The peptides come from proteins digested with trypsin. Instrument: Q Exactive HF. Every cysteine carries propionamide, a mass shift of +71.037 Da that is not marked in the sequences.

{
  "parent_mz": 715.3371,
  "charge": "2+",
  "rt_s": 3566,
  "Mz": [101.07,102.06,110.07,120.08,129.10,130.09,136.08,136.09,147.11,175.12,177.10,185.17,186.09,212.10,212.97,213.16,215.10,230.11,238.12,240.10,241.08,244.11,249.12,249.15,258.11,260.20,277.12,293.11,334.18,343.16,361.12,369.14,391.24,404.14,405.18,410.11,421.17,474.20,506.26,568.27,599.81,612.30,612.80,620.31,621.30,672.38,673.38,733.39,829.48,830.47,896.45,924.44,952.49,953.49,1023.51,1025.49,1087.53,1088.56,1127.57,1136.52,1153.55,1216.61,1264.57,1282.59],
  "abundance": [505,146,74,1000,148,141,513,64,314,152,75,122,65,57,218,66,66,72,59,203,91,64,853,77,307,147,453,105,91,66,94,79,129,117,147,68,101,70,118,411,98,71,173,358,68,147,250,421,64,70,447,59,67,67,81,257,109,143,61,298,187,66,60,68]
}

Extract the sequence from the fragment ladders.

The neutral mass is 1428.660 Da for the 2+ precursor at m/z 715.3371.

With water plus a proton (19.018) as the starting point, the y ladder from the C-terminus reads:
y1 147.11: +128.09 = K
y2 260.20: +113.09 = L/I
y3 391.24: +131.04 = M
y4 506.26: +115.02 = D
y5 620.31: +114.05 = N
y6 733.39: +113.08 = L/I
y7 896.45: +163.06 = Y
y8 1025.49: +129.04 = E
y9 1153.55: +128.06 = Q
y10 1282.59: +129.04 = E
Intact peptide (MH+) less the final y ion: 147.08 = F

The b ions, taken from the N-terminus, build up from a proton (1.007):
b2 277.12: +276.11 = possibly E + F (order not shown)
b3 405.18: +128.06 = Q

Peptide: FEQEYLNDMIK | calculated mass: 1428.660 Da. The mass differences alone cannot distinguish L from I.

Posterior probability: 0.99
Peak labels:
101.07	Imm-Q
102.06	Imm-E
120.08	Imm-F
129.10	y1-H2O
130.09	y1-NH3
136.08	Imm-Y
147.11	y1
230.11	internal EQ-CO
240.10	internal EQ-H2O
249.12	a2
258.11	internal EQ
260.20	y2
277.12	b2
293.11	internal EY
343.16	internal LND
361.12	internal NDM
391.24	y3
405.18	b3
421.17	internal QEY
474.20	internal LNDM
506.26	y4
568.27	y9-H2O²⁺
620.31	y5
733.39	y6
896.45	y7
1025.49	y8
1136.52	y9-NH3
1153.55	y9
1264.57	y10-H2O
1282.59	y10